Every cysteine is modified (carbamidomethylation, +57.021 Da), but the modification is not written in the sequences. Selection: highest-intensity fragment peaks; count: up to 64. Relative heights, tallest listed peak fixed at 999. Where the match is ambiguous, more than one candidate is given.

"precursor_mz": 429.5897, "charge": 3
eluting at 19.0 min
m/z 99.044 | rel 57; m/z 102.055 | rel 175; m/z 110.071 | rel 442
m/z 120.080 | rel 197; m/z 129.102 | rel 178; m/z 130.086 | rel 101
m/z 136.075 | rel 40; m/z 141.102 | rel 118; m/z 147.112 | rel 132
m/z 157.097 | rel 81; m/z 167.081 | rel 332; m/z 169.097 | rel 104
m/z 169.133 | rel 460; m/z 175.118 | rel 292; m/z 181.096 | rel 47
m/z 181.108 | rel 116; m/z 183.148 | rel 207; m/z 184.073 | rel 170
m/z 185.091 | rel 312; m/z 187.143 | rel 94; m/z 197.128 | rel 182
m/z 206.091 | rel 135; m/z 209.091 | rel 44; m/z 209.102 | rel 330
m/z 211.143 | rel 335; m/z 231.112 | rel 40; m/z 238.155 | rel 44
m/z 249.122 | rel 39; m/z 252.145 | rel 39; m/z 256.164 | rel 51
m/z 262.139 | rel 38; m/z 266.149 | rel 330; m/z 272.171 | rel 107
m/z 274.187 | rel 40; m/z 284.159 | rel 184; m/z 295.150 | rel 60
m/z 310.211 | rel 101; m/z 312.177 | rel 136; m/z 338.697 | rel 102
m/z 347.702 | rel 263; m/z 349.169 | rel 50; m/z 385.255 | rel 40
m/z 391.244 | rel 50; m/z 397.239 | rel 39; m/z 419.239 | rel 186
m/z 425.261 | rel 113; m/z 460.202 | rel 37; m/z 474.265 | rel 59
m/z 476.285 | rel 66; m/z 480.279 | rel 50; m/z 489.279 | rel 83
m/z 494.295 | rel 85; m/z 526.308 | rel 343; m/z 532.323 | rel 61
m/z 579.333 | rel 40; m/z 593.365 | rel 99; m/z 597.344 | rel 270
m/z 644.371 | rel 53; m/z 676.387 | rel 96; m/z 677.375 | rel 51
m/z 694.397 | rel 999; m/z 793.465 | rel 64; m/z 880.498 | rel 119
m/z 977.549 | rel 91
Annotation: 175.118 y(1) | 312.177 y(2) | 425.261 y(3) | 526.308 y(4) | 597.344 y(5) | 694.397 y(6) | 347.702 y(6)(2+) | 793.465 y(7) | 397.239 y(7)(2+) | 880.498 y(8) | 977.549 y(9) | 489.279 y(9)(2+) | 211.143 b(2) | 310.211 b(3) | 494.295 b(5) | 593.365 b(6) | 295.150 y(2)-NH3 | 579.333 y(5)-H2O | 676.387 y(6)-H2O | 677.375 y(6)-NH3 | 338.697 y(6)-H2O(2+) | 476.285 b(5)-H2O | 183.148 a(2) | 141.102 PA-CO internal | 157.097 PS-CO internal | 167.081 PS-H2O internal | 169.097 PA internal | 169.133 PV-CO internal | 185.091 PS internal | 197.128 PV internal | 266.149 VPS-H2O internal | 284.159 VPS internal | 480.279 PVPSV internal | 110.071 Imm-H
Candidate: LPVPSVPATIHR
Posterior probability: 99%
Calculated monoisotopic mass: 1285.7507 Da
Error: -2.6 ppm
Taxon: Mus musculus
Precursor neutral mass: 1285.747 Da
Residues whose order the peaks leave open: L1-P2

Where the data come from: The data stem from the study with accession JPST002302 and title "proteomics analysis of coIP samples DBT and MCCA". Species sampled: Mus musculus. Digest: trypsin. How were the spectra acquired? On Q Exactive, using HCD.